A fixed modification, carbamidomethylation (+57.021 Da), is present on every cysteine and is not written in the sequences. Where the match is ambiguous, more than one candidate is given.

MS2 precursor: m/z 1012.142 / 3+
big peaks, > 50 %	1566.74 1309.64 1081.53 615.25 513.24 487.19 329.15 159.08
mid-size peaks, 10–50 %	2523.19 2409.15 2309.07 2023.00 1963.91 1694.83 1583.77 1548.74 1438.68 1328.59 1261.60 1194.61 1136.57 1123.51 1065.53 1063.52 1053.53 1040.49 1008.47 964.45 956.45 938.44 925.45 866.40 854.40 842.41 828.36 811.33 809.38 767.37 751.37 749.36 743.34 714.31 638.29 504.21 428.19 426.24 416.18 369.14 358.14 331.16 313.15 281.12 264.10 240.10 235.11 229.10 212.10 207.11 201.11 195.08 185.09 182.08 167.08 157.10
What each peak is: y1 +Y 182.08; y2 +F 329.15; y3 +S 416.18; y4 +P 513.24; b2 +SA 159.08; b4 +AT 331.16; b8 767.37; b9 +S 854.40; b11 +QV 1081.53; b12 +L 1194.61; b13 +D 1309.64; b14 +E 1438.68; b15 +Q 1566.74; b16 +K 1694.83; b21 2309.07; b23(2+) +VN 1261.60; b3-H2O 212.10; b4-H2O 313.15; b5-H2O 426.24; b8-H2O 749.36; b10-H2O 964.45; b11-H2O 1063.52; b15-H2O 1548.74; a11 1053.53; int PS-CO 157.10; int PS-H2O 167.08; int PS 185.09; int PM-CO 201.11; int SF-CO 207.11; int PM 229.10; int SF 235.11; int PME 358.14; int PMEE 487.19; int PMEEQ 615.25; int PMEEQV 714.31
Candidate: SAATLDAHSQVLDEQKPMEEQVNPSFY
Probability correct: 99%
Alternatives: -
Molecular formula: C131H200N34O47S
Intensity explained: 68%
Cleavages seen: 15 of 26
Protein: Glutamate dehydrogenase (gdh-1, Q23621)
Location: 18-44
Observed mass: 3033.404 Da
Order taken from the database: S1-A2, A3-T4, L5-H8, Q10-V11, P17-Q21, V22-N23

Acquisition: Species of origin: Caenorhabditis elegans. Sample conditions: strain: syp-4::ha(ie29); gfp::cosa-1(meIs8); genotype: HA-tagged SYP-4, GFP-tagged COSA-1; material: meiotic nuclei from germline; time: young adult (48 hours after L1); medium: peptone-enriched nematode growth medium with E. coli OP50; treatment: bait: anti-HA antibody (SYP-4::HA); extract: anti-HA immunoprecipitation, in-gel digestion. The enzyme used for digestion was chymotrypsin.